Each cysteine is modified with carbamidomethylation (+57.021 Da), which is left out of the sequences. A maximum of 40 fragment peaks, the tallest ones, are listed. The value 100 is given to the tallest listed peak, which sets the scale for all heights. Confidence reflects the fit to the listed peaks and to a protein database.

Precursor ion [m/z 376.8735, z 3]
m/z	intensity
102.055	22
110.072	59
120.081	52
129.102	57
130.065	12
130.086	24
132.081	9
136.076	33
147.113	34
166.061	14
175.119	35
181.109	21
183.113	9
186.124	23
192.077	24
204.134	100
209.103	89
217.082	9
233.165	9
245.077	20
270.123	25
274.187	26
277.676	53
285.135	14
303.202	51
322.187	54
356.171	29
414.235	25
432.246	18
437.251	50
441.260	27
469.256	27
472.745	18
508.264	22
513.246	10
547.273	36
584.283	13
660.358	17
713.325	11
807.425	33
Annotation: {"147.113": "y1", "204.134": "y2", "303.202": "y3", "432.246": "y4", "547.273": "y5", "660.358": "y6", "807.425": "y7", "472.745": "y8^2+", "508.264": "y9^2+", "322.187": "b3", "469.256": "b4", "129.102": "y1-H2O", "130.086": "y1-NH3", "186.124": "y2-H2O", "414.235": "y4-H2O", "441.260": "a4", "181.109": "AH-CO internal", "209.103": "AH internal", "217.082": "DE-CO internal", "245.077": "DE internal", "285.135": "HF internal", "356.171": "AHF internal", "513.246": "HFID internal", "102.055": "immonium E", "110.072": "immonium H", "120.081": "immonium F"}
Putative peptide: LAHFIDEVGK
Posterior probability: 0.99
PTMs: none
Monoisotopic mass: 1127.5975 Da
Precursor error: +1.0 ppm
Explained intensity: 73%
Bonds covered: 9 of 9
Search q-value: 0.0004
Protein: Putative pterin-4-alpha-carbinolamine dehydratase (C7S16_3596, A0AAW9CXD2)

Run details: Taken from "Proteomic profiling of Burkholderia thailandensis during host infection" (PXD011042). The study's record names Homo sapiens and Burkholderia thailandensis. The study applies BONCAT labelling (azidonorleucine incorporated through an engineered methionyl-tRNA synthetase, then biotin click chemistry and streptavidin enrichment) to Burkholderia thailandensis. It profiles the bacterial proteome during infection of A549 human lung epithelial cells and compares it with bacterial monoculture in LB. Input lysates and enriched eluates were analysed, with three biological replicates per condition for the quantitative comparison. Sample conditions: extract: total lysate (input); fraction: gel band 10. Proteolysis: trypsin. These spectra were measured on Q Exactive.